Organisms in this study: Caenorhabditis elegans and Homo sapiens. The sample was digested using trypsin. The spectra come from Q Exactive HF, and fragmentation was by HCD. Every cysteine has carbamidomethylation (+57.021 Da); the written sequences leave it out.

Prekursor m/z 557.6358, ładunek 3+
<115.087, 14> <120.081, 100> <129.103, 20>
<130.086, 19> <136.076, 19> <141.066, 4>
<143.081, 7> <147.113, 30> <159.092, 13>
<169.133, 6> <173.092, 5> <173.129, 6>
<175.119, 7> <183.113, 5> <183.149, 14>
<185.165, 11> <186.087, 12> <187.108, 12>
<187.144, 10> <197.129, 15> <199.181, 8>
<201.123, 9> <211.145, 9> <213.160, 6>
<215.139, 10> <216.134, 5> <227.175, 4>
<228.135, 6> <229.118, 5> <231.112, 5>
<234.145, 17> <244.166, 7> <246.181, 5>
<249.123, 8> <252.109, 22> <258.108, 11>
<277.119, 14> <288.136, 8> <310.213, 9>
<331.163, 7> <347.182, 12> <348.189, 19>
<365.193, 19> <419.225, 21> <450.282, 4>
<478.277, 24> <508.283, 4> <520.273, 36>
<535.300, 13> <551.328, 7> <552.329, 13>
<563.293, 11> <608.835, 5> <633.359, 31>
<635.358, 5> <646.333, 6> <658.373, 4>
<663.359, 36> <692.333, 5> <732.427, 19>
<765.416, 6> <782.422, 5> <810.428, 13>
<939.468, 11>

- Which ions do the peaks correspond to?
  147.113 = y1 +K; 234.145 = y2 +S; 348.189 = y3 +N; 419.225 = y4 +A; 520.273 = y5 +T; 633.359 = y6 +L; 732.427 = y7 +V; 252.109 = b2 +HN; 365.193 = b3 +L; 478.277 = b4 +L; 535.300 = b5 +G; 663.359 = b6 +Q; 810.428 = b7 +F; 939.468 = b8 +E; 129.103 = y1-H2O; 130.086 = y1-NH3; 216.134 = y2-H2O; 331.163 = y3-NH3; 347.182 = b3-H2O; 646.333 = b6-NH3; 450.282 = a4; 173.092 = int. TA; 185.165 = int. VL-CO; 186.087 = int. GQ; 187.144 = int. LT-CO; 197.129 = int. LT-H2O; 199.181 = int. LL-CO; 201.123 = int. EV-CO; 213.160 = int. VL; 215.139 = int. LT; 227.175 = int. LL; 228.135 = int. NL; 229.118 = int. EV; 249.123 = int. FE-CO; 277.119 = int. FE; 120.081 = immonium F

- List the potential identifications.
  HNLLGQFEVLTANSK - confident, 99%